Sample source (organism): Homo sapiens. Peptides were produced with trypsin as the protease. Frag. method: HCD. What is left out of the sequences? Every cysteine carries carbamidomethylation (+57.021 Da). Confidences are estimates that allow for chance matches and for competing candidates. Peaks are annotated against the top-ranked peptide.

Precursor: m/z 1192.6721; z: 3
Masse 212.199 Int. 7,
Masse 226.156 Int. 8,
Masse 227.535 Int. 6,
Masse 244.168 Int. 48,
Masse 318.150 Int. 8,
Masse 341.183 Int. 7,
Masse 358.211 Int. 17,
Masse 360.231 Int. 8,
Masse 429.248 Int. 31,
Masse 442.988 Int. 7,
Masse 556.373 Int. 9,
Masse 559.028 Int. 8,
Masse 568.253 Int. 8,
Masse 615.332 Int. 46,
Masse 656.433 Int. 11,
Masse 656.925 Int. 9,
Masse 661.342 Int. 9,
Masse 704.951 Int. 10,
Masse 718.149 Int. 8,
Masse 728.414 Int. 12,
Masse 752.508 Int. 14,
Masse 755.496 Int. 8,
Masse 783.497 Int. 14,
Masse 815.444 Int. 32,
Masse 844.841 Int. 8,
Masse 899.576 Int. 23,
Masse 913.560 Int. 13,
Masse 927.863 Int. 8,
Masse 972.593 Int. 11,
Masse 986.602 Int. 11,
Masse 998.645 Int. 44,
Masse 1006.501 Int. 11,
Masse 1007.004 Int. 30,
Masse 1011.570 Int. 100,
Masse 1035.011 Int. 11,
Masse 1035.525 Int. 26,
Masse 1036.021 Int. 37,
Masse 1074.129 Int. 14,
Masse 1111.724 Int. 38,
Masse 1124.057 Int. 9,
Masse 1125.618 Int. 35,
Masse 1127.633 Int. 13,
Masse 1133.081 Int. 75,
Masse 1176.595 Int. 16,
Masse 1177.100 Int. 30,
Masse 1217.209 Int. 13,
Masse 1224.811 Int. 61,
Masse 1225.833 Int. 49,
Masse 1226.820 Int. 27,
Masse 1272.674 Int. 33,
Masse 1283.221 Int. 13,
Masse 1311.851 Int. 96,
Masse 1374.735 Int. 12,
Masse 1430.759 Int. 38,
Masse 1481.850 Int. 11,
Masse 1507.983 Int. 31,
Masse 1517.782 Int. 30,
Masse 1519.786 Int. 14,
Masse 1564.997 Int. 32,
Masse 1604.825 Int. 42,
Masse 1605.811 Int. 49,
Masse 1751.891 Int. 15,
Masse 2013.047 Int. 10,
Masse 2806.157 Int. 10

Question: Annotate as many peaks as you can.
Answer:
- 226.16: b2
- 244.17: y2
- 318.15: internal GPY
- 341.18: y3-NH3
- 358.21: y3
- 360.23: internal LFV
- 429.25: y4
- 556.37: b10^2
- 615.33: y5
- 656.43: b12^2
- 661.34: internal PVGPYF
- 704.95: b13^2
- 728.41: y6
- 752.51: b7
- 815.44: y7
- 899.58: b8
- 986.60: b18^2
- 998.65: b9
- 1006.50: y18^2
- 1011.57: y9
- 1035.01: y19^2
- 1111.72: b10
- 1124.06: y21-H2O^2
- 1125.62: y10
- 1133.08: y21^2
- 1176.60: y22^2
- 1177.10: y22^2+i
- 1217.21: b23-H2O^2
- 1224.81: b11
- 1272.67: y11
- 1283.22: b24^2
- 1311.85: b12
- 1430.76: y13
- 1507.98: b14
- 1517.78: y14
- 1565.00: b15
- 1604.83: y15
- 1751.89: y16

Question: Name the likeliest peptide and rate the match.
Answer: KPTKALLFVLLSPVGPYFSSGTFNPVSLWANPK
Reliability: 99%
Other candidates: none

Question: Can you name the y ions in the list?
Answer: y2, y3, y4, y5, y6, y7, y9, y10, y11, y13, y14, y15, y16, y18, y19, y21 and y22.

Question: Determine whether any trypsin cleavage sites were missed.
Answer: After K4; 1 in total.

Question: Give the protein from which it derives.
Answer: Branched-chain-amino-acid aminotransferase, cytosolic (BCAT1, P54687), residues 177 to 209.

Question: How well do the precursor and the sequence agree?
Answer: Theoretical m/z = 1192.6603, thus error = +9.9 ppm.